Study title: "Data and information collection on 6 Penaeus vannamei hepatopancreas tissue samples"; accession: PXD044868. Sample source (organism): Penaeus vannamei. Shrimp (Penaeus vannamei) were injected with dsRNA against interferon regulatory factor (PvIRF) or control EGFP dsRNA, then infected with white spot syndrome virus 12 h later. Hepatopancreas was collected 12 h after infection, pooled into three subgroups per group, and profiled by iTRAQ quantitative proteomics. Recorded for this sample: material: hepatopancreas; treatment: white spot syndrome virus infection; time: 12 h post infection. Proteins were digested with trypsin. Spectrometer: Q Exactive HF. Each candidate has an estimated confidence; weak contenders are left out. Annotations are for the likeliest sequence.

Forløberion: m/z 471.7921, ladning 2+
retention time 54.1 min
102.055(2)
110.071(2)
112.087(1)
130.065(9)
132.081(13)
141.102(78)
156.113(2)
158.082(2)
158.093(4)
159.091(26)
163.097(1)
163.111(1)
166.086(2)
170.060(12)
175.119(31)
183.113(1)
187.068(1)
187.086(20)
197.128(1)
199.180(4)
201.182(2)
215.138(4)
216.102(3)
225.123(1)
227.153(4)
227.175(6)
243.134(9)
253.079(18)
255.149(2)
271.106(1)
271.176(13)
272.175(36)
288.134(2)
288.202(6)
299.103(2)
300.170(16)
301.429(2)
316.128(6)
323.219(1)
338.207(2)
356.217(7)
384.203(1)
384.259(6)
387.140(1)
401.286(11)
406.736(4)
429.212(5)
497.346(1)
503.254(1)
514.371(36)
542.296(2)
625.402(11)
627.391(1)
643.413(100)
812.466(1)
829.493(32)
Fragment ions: 175.119 -> y1 +R; 288.202 -> y2 +L; 401.286 -> y3 +L; 514.371 -> y4 +L; 643.413 -> y5 +E; 829.493 -> y6 +W; 300.170 -> b2 +LW; 429.212 -> b3 +E; 542.296 -> b4 +L; 158.093 -> y1-NH3; 271.176 -> y2-NH3; 384.259 -> y3-NH3; 497.346 -> y4-NH3; 625.402 -> y5-H2O; 812.466 -> y6-NH3; 406.736 -> y6-NH3(2+); 272.175 -> a2; 199.180 -> internal LL-CO; 215.138 -> internal EL-CO; 225.123 -> internal EL-H2O; 227.175 -> internal LL; 243.134 -> internal EL; 288.134 -> internal WE-CO; 316.128 -> internal WE; 338.207 -> internal ELL-H2O; 356.217 -> internal ELL; 102.055 -> immonium E; 112.087 -> immonium R-NH3; 159.091 -> immonium W
Proposed peptides: {"LWELLLR": 0.99}
Modified residues: none; Theoretical neutral mass: 941.5698 Da; Bond coverage: 6 of 6; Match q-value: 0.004; Protein's organism: Penaeus vannamei